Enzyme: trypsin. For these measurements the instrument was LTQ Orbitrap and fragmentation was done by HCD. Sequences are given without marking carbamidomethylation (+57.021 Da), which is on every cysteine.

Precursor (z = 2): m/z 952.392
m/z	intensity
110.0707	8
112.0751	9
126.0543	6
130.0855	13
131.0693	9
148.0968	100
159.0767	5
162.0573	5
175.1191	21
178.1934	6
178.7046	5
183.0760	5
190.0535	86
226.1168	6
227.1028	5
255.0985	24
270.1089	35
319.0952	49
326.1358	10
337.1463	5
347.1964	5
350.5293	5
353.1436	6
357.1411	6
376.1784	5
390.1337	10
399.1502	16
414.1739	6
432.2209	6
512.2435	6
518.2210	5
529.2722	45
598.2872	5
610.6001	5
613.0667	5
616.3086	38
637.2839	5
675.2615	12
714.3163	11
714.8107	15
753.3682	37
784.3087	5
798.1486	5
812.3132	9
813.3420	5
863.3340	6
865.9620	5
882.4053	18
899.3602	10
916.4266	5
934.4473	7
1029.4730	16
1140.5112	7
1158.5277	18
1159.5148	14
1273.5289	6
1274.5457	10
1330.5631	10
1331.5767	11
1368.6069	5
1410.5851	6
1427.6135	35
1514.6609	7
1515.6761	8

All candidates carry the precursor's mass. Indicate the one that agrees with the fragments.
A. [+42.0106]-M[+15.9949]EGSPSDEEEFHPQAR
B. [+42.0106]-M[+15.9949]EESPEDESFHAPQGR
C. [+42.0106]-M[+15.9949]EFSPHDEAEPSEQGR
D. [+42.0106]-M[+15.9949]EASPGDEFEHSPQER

D: [+42.0106]-M[+15.9949]EASPGDEFEHSPQER.

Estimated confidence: secure, 99%
Identified fragments:
110.07  imm(H)
159.08  internal AS
162.06  a1
175.12  y1
190.05  b1
226.12  internal PQ
255.10  b2-64
270.11  internal PGD
319.10  b2
326.14  b3-64
357.14  internal SPGD
390.13  b3
399.15  internal PGDE
432.22  y3
512.24  y4-17
529.27  y4
598.29  y5-18
616.31  y5
637.28  y10^2
675.26  internal PGDEFE
714.32  y12^2
753.37  y6
882.41  y7
1029.47  y8
1140.51  y9-18
1158.53  y9
1273.53  y10
1330.56  y11
1331.58  y11 M+1
1410.59  y12-17
1427.61  y12
1514.66  y13
1515.68  y13 M+1